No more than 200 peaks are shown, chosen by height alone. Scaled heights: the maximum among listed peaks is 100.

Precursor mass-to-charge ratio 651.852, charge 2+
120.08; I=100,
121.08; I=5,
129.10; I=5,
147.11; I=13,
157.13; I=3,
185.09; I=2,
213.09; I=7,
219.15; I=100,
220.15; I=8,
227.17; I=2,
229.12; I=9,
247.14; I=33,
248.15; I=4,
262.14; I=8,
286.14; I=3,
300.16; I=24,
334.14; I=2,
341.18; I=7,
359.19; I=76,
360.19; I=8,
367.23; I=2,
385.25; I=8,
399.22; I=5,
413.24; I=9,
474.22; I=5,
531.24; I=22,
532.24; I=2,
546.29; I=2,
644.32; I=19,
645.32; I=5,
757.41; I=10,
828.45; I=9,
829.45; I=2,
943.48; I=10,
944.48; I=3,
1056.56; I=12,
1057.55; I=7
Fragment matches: y1+ +K 147.11 | y2+ +D 262.14 | y3+ +P 359.19 | y4+ +D 474.22 | y5+ +G 531.24 | y6+ +I 644.32 | y7+ +I 757.41 | y8+ +A 828.45 | y9+ +D 943.48 | y10+ +L 1056.56 | b2+ +FV 247.14 | b5+ +LDA 546.29 | y1-H2O+ 129.10 | y3-H2O+ 341.18 | a2+ 219.15 | int DP-CO 185.09 | int DP 213.09 | int II 227.17 | int LD 229.12 | int IGD 286.14 | int LDA 300.16 | int VLDA 399.22 | int LDAI 413.24 | immonium F 120.08 | immonium F isotope 121.08 | a2+ isotope 220.15 | b2+ isotope 248.15 | y3+ isotope 360.19 | y5+ isotope 532.24 | y6+ isotope 645.32 | y8+ isotope 829.45
Putative IDs:
  FVLDAIIGDPDK (confidence 99%)
Modified residues: none
Formula: C60H95N13O19
Theoretical neutral mass: 1301.6867 Da
Observed mass: 1301.689 Da

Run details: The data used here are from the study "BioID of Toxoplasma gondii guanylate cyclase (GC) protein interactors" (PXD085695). The sample originates from Toxoplasma gondii RH. Conditions of this sample: strain: RH; material: tachyzoites (purified from human foreskin fibroblasts); treatment: biotin 160 µM; time: 18 h; medium: D10 medium on human foreskin fibroblasts; extract: streptavidin pull-down of biotinylated proteins, on-bead trypsin digest. Peptides were generated by digestion with trypsin. Note that the instrument was Q Exactive.